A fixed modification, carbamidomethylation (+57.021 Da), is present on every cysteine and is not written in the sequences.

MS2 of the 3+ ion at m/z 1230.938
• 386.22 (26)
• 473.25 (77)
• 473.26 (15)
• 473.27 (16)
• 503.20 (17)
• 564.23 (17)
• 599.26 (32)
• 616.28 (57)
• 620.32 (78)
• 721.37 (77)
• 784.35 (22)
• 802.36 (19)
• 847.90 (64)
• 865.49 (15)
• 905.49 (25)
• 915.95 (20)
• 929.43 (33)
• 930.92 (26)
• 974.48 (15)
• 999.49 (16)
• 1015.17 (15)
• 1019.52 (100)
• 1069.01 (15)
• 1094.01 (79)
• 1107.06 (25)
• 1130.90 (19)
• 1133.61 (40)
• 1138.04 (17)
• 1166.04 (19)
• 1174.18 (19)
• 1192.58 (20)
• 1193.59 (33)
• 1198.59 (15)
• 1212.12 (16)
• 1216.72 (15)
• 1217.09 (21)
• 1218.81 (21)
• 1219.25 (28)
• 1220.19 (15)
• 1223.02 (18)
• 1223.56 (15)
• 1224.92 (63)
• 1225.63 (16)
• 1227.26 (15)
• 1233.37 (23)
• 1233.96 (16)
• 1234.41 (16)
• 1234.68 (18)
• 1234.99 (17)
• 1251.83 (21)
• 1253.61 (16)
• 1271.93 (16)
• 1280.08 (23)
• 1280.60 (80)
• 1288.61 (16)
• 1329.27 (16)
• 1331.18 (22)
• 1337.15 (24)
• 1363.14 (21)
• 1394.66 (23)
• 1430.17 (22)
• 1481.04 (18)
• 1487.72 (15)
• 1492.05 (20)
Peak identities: 386.22: y(3), 473.25: y(4), 620.32: y(5), 721.37: y(6), 905.49: y(8), 1019.52: y(9), 1331.18: y(24)^2, 1130.90: y(30)^3, 616.28: b(6), 802.36: b(7), 847.90: b(15)^2, 929.43: b(16)^2, 1094.01: b(19)^2, 1166.04: b(21)^2, 1223.56: b(22)^2, 1280.08: b(23)^2, 784.35: b(7)-H2O, 1224.92: precursor-H2O^3
Call: DGQAMLWDLNDGKHLYTLDSGDIINALTFSPNR, 90%
Elemental formula: C162H248N44O53S
Monoisotopic mass: 3689.7784 Da
Share of listed intensity explained: 46%
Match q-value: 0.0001
Source protein: Small ribosomal subunit protein RACK1 (BJG266_LOCUS23720, A0A816CL93)
Location: 220-252
Precursor neutral mass: 3689.792 Da

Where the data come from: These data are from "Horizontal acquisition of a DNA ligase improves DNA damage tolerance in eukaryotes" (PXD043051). Sample: Adineta vaga. The protein sample was treated with trypsin for digestion. Data acquired on timsTOF Pro.